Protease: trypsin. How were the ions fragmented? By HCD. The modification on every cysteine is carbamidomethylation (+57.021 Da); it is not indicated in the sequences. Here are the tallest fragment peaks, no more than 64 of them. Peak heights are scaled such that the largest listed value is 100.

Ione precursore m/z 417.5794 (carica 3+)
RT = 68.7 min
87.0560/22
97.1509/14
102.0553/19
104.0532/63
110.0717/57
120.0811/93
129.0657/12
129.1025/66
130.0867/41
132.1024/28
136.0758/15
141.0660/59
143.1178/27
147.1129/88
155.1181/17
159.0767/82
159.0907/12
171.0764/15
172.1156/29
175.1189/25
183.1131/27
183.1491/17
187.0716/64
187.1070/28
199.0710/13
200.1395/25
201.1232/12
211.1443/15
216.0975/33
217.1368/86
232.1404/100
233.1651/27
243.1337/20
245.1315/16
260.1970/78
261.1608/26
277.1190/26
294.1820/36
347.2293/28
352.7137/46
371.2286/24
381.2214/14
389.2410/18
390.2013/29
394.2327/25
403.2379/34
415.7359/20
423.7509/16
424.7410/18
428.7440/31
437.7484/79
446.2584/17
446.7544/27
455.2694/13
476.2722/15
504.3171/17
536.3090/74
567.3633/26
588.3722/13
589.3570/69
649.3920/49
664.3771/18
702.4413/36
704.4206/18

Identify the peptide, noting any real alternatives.
1. SRLPLHTSINL: 98%

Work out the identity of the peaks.
132.1024 -> y1; 446.2584 -> y4; 567.3633 -> b5; 704.4206 -> b6; 352.7137 -> b6++; 403.2379 -> b7++; 446.7544 -> b8++; 394.2327 -> b7-H2O++; 437.7484 -> b8-H2O++; 87.0560 -> immonium N; 110.0717 -> immonium H